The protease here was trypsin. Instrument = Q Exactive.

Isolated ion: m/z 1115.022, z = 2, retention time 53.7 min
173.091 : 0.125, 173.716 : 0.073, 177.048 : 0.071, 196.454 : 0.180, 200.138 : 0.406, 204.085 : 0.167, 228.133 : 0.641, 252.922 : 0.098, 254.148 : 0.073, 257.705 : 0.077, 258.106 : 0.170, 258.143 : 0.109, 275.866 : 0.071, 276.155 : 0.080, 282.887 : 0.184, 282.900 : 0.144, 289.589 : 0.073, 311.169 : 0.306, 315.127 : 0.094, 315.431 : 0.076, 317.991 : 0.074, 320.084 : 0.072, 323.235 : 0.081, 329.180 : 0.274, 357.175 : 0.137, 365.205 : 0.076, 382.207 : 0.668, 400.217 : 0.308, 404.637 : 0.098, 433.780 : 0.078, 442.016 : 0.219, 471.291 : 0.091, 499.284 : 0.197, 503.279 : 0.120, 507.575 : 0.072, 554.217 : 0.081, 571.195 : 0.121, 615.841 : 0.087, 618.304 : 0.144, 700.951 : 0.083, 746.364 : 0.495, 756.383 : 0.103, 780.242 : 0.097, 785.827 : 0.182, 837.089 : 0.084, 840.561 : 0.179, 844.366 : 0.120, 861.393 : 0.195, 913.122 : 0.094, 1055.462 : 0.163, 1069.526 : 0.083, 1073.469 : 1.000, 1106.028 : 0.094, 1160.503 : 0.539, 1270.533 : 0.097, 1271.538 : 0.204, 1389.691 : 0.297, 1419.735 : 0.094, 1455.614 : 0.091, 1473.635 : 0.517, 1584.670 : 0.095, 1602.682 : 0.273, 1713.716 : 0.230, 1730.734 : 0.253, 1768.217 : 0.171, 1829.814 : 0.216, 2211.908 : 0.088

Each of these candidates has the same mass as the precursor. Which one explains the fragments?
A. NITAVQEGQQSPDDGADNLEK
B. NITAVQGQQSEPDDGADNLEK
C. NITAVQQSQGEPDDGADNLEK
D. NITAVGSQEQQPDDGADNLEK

Choice A (NITAVQEGQQSPDDGADNLEK).

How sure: very high, 99%
Ions assigned: 173.091 (int(TA)), 200.138 (a2), 228.133 (b2), 258.106 (int(QE)), 258.143 (y2-18), 276.155 (y2), 311.169 (b3-18), 315.127 (int(QEG)), 329.180 (b3), 357.175 (int(VQE)), 382.207 (b4-18), 400.217 (b4), 471.291 (a5), 499.284 (b5), 503.279 (y4), 571.195 (int(PDDGAD)), 618.304 (y5), 746.364 (y7), 756.383 (b7), 844.366 (y8-17), 861.393 (y8), 1055.462 (y10-18), 1069.526 (b10), 1073.469 (y10), 1160.503 (y11), 1271.538 (y12-17), 1455.614 (y14-18), 1473.635 (y14), 1584.670 (y15-18), 1602.682 (y15), 1713.716 (y16-17), 1730.734 (y16), 1829.814 (y17)